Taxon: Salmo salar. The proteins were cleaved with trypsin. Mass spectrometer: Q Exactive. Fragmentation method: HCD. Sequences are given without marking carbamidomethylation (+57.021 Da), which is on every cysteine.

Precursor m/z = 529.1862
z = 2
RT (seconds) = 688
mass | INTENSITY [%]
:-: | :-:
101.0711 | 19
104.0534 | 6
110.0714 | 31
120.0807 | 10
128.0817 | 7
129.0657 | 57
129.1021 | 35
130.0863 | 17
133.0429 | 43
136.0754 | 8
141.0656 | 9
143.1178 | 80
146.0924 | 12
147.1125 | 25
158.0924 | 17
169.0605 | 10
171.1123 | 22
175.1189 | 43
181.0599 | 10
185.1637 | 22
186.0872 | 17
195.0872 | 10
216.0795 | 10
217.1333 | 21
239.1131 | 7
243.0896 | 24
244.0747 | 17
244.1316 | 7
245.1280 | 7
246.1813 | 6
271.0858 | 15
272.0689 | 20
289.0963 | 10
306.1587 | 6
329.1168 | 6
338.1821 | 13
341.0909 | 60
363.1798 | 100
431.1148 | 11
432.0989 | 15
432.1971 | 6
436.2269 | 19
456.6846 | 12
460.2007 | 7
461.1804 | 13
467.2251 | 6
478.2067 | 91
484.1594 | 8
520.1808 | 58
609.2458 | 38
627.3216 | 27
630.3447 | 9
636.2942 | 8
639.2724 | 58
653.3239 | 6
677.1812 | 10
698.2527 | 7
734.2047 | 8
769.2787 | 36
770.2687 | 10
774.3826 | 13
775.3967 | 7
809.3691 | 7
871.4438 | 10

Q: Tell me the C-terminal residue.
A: The residue is arginine (R).

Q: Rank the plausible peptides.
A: QCCMDGMR
Conf.: 0.99

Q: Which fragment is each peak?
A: {"101.0711": "a1+", "104.0534": "imm M", "133.0429": "imm C(cam)", "158.0924": "y1-NH3+", "175.1189": "y1+", "271.0858": "b2-H2O+", "272.0689": "b2-NH3+", "289.0963": "b2+", "306.1587": "y2+", "363.1798": "y3+", "431.1148": "b3-H2O+", "432.0989": "b3-NH3+", "460.2007": "y4-H2O+", "461.1804": "y4-NH3+", "478.2067": "y4+", "520.1808": "precursor-H2O++", "609.2458": "y5+", "677.1812": "b5-H2O+", "734.2047": "b6-H2O+", "769.2787": "y6+"}

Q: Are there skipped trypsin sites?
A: Count: 0.

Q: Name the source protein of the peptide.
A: Complement C3 isoform X1 (LOC106564830, A0A1S3L7F1), residues 684 to 691 (other genes whose proteins hold it: 1).